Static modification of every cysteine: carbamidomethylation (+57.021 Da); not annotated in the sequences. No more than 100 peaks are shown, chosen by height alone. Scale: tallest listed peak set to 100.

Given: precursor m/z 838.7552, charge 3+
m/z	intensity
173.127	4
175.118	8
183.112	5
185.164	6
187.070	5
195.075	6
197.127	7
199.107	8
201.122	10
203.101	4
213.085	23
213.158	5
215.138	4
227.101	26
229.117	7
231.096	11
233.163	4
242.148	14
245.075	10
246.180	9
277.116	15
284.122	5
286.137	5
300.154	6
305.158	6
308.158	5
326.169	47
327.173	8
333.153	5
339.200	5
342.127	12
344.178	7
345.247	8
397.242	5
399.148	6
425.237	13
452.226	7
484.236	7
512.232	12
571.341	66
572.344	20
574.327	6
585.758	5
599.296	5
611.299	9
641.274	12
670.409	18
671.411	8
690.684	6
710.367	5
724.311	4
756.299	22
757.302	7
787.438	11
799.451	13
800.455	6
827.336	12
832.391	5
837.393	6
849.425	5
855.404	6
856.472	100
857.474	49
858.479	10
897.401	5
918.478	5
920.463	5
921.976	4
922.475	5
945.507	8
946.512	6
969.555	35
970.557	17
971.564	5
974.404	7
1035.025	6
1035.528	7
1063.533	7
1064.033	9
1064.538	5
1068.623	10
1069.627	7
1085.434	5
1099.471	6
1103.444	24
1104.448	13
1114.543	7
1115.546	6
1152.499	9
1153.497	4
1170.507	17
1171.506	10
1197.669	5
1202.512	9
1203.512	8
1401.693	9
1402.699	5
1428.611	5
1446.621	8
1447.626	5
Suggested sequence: ETIPEDGIEDAFEVLGEVPEVVK, probability 99%
Modifications: none | Molecular formula: C112H176N24O41 | Mass error: +0.5 ppm | Matched intensity: 68% | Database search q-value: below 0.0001 | Organism: Sparus aurata | Measured neutral mass: 2513.244 Da
Interpreted peaks: 173.127 y3++ | 185.164 internal-VL-CO | 187.070 internal-DA | 197.127 internal-VP | 199.107 internal-PE-CO | 201.122 internal-EV-CO | 203.101 a2 | 213.085 b2-H2O | 213.158 internal-VL | 215.138 internal-TI | 227.101 internal-PE | 229.117 internal-EV | 231.096 b2 | 245.075 internal-ED | 246.180 y2 | 277.116 internal-FE | 286.137 internal-DGI | 300.154 internal-GIE | 326.169 b3-H2O | 327.173 b3-H2O isotope | 342.127 internal-PED | 344.178 b3 | 345.247 y3 | 399.148 internal-PEDG | 425.237 internal-VPEV | 512.232 internal-PEDGI | 571.341 y5 | 572.344 y5 isotope | 641.274 internal-PEDGIE | 670.409 y6 | 671.411 y6 isotope | 724.311 b7-H2O | 799.451 y7 | 800.455 y7 isotope | 855.404 b8 | 856.472 y8 | 857.474 y8 isotope | 858.479 y8 2nd isotope | 969.555 y9 | 970.557 y9 isotope | 971.564 y9 2nd isotope | 1068.623 y10 | 1069.627 y10 isotope | 1099.471 b10 | 1152.499 b11-H2O | 1153.497 b11-H2O isotope | 1170.507 b11 | 1171.506 b11 isotope | 1197.669 y11 | 1428.611 b13-H2O | 1446.621 b13 | 1447.626 b13 isotope

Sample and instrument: Sampled organism(s): Sparus aurata. The sample: material: skin mucus; treatment: hypoxia. Digest: trypsin. Mass spectrometer: Q Exactive.